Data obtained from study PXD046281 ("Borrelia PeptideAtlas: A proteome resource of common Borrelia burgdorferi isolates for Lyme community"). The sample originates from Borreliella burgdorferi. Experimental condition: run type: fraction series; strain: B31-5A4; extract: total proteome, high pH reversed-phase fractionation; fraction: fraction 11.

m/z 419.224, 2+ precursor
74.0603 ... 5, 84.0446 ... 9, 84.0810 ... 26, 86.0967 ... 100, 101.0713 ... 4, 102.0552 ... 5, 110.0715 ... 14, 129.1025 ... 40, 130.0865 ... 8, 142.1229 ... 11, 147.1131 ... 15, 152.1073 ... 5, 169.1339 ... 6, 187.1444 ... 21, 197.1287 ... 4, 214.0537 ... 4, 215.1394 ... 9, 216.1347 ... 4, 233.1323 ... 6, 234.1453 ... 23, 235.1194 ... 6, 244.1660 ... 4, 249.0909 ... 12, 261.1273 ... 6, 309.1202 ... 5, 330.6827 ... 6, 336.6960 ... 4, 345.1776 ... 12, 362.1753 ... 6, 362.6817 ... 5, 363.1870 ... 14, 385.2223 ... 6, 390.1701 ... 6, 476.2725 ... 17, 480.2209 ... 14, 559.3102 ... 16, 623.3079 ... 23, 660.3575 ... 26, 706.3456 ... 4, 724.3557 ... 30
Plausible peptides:
  LTM(+15.99)IESK, 99%
Modified residues: oxidation on M3; Calculated monoisotopic mass: 836.4314 Da; Matched intensity: 85%; Neutral mass: 836.433 Da; Order not shown by the fragments: none
Explained peaks:
ion	m/z
y1	147.1131
y2	234.1453
y3	363.1870
y4	476.2725
y5	623.3079
y6	724.3557
y6++	362.6817
b2	215.1394
b3	362.1753
y1-H2O	129.1025
y1-NH3	130.0865
y2-H2O	216.1347
y3-H2O	345.1776
y5-CH4SO	559.3102
y6-CH4SO	660.3575
y6-H2O	706.3456
y6-CH4SO++	330.6827
b2-H2O	197.1287
a2	187.1444
internal M(+15.99)I-CO	233.1323
internal TM(+15.99)	249.0909
internal M(+15.99)I	261.1273
internal M(+15.99)IE	390.1701
imm. T	74.0603
imm. E-H2O	84.0446
imm. K-NH3	84.0810
imm. L/I	86.0967
imm. E	102.0552